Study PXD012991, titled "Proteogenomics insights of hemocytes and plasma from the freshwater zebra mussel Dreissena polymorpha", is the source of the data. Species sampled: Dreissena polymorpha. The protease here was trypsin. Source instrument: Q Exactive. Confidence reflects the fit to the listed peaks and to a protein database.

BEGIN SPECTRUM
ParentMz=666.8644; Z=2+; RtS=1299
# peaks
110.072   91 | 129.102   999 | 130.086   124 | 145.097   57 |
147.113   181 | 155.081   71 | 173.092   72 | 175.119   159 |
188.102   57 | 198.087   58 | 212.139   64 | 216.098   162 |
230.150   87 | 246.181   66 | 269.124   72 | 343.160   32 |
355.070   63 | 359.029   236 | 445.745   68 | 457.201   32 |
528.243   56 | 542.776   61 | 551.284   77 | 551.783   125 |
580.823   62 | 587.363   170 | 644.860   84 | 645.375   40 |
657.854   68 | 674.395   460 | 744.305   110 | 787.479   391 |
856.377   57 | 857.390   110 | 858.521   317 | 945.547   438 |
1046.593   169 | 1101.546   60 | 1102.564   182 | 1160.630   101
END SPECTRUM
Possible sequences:
  ATNTSALSGAGVKR: 0.99
Chemical formula: C54H97N19O20
Precursor mass error: -1.1 ppm
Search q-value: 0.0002
From protein: Sorting nexin-2 (DPMN_100729, A0A9D4LGF3)
Protein positions: 270-283
Order taken from the database: A1-T2, G9-K13
Explained peaks: 175.119 is y1; 587.363 is y6; 674.395 is y7; 787.479 is y8; 858.521 is y9; 945.547 is y10; 1046.593 is y11; 1160.630 is y12; 580.823 is y12^2; 173.092 is b2; 155.081 is b2-H2O; 269.124 is b3-H2O; 457.201 is b5-H2O; 528.243 is b6-H2O; 145.097 is a2; 657.854 is precursor-H2O^2; 188.102 is TN-CO internal; 198.087 is TN-H2O internal; 216.098 is TN internal